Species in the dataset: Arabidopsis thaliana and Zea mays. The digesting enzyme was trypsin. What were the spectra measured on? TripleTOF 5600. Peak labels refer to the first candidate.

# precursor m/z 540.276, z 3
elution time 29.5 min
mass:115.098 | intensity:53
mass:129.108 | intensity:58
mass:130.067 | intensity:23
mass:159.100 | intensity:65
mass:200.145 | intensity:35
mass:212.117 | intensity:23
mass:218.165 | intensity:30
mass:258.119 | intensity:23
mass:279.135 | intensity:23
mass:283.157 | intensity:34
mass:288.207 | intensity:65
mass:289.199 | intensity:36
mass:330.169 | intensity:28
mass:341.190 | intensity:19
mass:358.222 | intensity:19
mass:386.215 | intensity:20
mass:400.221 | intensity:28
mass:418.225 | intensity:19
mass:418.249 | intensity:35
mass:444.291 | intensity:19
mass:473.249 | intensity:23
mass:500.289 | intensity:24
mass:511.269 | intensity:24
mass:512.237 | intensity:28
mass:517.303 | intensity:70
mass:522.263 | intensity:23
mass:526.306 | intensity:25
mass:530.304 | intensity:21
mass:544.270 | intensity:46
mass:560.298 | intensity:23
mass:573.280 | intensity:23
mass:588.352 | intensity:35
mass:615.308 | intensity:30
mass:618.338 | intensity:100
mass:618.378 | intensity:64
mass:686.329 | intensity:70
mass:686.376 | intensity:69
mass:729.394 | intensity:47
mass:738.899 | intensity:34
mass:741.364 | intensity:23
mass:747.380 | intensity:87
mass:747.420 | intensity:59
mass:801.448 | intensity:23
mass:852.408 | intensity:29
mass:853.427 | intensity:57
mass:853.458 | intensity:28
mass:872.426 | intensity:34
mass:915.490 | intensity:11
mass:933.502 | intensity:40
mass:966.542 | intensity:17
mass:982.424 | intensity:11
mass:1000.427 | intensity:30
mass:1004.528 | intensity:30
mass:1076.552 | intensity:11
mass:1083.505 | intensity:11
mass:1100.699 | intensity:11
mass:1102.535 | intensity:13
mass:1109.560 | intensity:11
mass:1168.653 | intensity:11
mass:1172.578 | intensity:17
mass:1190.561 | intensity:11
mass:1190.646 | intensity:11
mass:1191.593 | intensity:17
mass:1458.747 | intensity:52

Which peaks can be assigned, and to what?
330.169 → internal ETV
400.221 → y4-H2O+
418.225 → y4+
500.289 → y5-NH3+
517.303 → y5+
544.270 → b6+
615.308 → b7+
618.338 → y6+
686.329 → b8+
729.394 → y7-H2O+
738.899 → y14++
747.380 → y7+
872.426 → b9+
915.490 → y8-H2O+
933.502 → y8+
1004.528 → y9+
1102.535 → b11+
1172.578 → y11-H2O+
1190.561 → y11+
1458.747 → y14-H2O+

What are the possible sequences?
AASAKDAAWETVEAAK, probability 99%

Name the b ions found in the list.
b6, b7, b8, b9 and b11.